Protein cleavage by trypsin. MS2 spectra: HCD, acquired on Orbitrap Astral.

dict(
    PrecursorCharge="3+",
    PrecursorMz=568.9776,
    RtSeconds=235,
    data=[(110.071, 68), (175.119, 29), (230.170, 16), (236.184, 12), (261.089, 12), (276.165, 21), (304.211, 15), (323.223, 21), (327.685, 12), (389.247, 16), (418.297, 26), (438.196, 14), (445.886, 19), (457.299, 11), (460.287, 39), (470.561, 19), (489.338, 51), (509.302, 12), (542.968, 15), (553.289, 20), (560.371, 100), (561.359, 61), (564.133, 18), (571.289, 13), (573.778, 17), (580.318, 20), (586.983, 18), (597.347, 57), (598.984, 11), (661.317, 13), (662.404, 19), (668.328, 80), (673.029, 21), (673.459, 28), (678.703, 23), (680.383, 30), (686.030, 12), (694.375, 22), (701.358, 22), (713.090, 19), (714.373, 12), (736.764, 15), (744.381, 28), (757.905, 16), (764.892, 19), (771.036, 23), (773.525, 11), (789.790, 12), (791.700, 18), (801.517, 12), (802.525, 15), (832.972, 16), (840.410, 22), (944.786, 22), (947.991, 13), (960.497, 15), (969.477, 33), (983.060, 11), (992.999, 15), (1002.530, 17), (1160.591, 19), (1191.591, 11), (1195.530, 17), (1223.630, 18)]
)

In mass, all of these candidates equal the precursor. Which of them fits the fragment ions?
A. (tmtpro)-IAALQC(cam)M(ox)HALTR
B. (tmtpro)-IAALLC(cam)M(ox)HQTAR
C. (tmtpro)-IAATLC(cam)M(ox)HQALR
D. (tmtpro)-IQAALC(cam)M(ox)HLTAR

Choice A ((tmtpro)-IAALQC(cam)M(ox)HALTR).

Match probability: 0.99
Assignments: immonium H 110.071 | y_1 175.119 | y_2 276.165 | y_3 389.247 | b_1 418.297 | y_4 460.287 | b_2 489.338 | b_3 560.371 | y_5-NH3 580.318 | y_5 597.347 | b_4 673.459 | y_6-CH4SO 680.383 | y_6 744.381 | b_5 801.517 | y_7-CH4SO 840.410 | y_11-CH4SO 1223.630